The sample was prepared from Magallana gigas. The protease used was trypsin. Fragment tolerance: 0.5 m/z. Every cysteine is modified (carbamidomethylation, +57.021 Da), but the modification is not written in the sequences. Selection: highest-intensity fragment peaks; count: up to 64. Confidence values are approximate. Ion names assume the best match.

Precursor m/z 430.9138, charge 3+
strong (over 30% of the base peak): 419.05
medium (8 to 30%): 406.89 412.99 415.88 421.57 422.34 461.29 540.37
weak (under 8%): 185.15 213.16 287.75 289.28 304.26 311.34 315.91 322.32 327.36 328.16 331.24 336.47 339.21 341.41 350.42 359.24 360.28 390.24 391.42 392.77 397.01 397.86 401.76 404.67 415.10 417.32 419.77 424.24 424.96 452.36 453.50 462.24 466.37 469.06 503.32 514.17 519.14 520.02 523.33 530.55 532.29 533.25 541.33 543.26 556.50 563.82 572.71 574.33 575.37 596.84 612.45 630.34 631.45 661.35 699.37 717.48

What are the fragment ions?
315.91 b6^2; 331.24 y6^2; 341.41 b3; 359.24 b7^2; 360.28 y3; 406.89 b8-H2O^2; 415.88 b8^2; 461.29 y4; 462.24 y4 isotope; 466.37 b9^2; 532.29 y10^2; 574.33 y5; 575.37 y5 isotope; 630.34 b6; 631.45 b6 isotope; 717.48 b7

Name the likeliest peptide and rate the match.
KVLSDSSLTNVK
Reliability: high
Close rivals: none

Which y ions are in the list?
y3, y4, y5, y6 and y10.